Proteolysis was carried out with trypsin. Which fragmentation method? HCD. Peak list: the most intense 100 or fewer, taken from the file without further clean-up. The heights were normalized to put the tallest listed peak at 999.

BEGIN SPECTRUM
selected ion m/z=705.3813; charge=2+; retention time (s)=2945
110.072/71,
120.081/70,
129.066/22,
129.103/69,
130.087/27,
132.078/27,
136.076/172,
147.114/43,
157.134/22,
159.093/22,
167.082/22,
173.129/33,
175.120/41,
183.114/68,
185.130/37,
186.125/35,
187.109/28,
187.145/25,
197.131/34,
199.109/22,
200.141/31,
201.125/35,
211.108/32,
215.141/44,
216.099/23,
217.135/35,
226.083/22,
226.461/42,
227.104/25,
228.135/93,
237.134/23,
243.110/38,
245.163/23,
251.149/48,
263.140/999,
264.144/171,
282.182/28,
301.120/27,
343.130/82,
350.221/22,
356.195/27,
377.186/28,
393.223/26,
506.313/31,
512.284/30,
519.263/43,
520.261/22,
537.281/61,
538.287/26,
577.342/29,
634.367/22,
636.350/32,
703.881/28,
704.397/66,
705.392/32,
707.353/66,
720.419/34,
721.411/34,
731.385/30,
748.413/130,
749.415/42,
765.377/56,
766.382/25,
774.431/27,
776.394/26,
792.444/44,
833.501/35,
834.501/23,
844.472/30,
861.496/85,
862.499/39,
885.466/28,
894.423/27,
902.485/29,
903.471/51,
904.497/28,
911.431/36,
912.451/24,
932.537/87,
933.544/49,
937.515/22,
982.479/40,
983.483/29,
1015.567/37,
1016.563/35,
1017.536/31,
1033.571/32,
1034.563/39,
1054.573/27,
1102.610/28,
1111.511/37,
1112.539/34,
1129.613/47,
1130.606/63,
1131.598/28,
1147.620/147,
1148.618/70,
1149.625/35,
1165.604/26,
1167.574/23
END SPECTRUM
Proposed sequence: LNQGVVHLATNPF
ID confidence: 99%
Modifications: none
Formula: C64H100N18O18
Calculated monoisotopic mass: 1408.7463 Da
Precursor error: +1.2 ppm
Backbone bonds with an ion: 8 of 12
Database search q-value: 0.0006
Peak labels: 263.14 = y2, 264.14 = y2 isotope, 1147.62 = b11, 748.41 = b7, 228.14 = b2, 932.54 = b9, 861.50 = b8, 110.07 = Imm-H, 120.08 = Imm-F, 1148.62 = b11 isotope, 1130.61 = b11-NH3, 933.54 = b9 isotope, 251.15 = internal HL, 1129.61 = b11-H2O, 749.42 = b7 isotope, 862.50 = b8 isotope, 243.11 = internal NQ, 1015.57 = b10-H2O, 185.13 = internal LA, 833.50 = a8, 1149.63 = b11 2nd isotope, 1016.56 = b10-H2O isotope, 720.42 = a7, 211.11 = b2-NH3, 200.14 = a2, 731.39 = b7-NH3, 512.28 = b5, 844.47 = b8-NH3, 377.19 = y3, 356.20 = b3, 1054.57 = y10, 1165.60 = y11-NH3, 393.22 = internal GVVH, 834.50 = a8 isotope, 237.13 = internal VH, 216.10 = internal TN, 350.22 = internal VHL, 157.13 = internal LA-CO